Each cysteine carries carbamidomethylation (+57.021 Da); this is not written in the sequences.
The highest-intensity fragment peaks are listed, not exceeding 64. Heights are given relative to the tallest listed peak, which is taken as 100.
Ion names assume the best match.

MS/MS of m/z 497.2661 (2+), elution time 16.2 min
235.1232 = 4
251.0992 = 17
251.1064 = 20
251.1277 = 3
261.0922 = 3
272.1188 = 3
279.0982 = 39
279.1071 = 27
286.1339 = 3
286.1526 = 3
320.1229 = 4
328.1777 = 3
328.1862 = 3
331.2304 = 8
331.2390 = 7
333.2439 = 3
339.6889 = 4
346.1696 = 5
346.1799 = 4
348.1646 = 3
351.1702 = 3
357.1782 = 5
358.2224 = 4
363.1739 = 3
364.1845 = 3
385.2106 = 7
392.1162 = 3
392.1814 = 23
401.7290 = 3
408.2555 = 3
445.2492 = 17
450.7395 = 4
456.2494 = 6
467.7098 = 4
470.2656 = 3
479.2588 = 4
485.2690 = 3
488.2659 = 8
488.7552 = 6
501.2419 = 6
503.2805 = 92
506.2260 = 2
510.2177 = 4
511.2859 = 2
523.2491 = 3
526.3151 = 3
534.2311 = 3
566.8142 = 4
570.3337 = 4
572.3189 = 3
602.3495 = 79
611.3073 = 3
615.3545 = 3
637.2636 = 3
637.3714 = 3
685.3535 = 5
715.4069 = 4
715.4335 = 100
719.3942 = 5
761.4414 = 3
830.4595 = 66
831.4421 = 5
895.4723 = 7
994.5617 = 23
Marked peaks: a2 at 251.0992; b2 at 279.0982; DLV internal at 328.1862; y3 at 331.2304; GDIA internal at 357.1782; y7++ at 358.2224; a3 at 364.1845; DLVG internal at 385.2106; b3 at 392.1814; y5-H2O at 485.2690; precursor-H2O++ at 488.2659; precursor-NH3++ at 488.7552; y5 at 503.2805; y6 at 602.3495; y7 at 715.4335; y8 at 830.4595
Ranking:
#1 YDLVGDIAK (almost certain)
Formula: C45H72N10O15
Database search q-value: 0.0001
From protein: Type III restriction protein res subunit (Amuc_1522, B2ULF6)
Position in protein: 802-810
Precursor neutral mass: 992.518 Da
Stretches of unproven order: G5-D6, I7-K9

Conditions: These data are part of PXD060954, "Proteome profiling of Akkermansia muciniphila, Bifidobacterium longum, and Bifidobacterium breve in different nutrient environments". This sample is of Akkermansia muciniphila ATCC BAA-835 origin. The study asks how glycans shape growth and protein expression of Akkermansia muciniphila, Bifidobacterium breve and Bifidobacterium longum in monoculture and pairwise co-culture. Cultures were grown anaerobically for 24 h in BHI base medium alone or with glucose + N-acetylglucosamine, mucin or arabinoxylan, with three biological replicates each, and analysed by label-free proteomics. Conditions of this sample: strain: ATCC BAA-835; treatment: monoculture; medium: BHI base medium; material: cell pellet; time: 24 h. Digested with trypsin. The instrument was timsTOF Pro.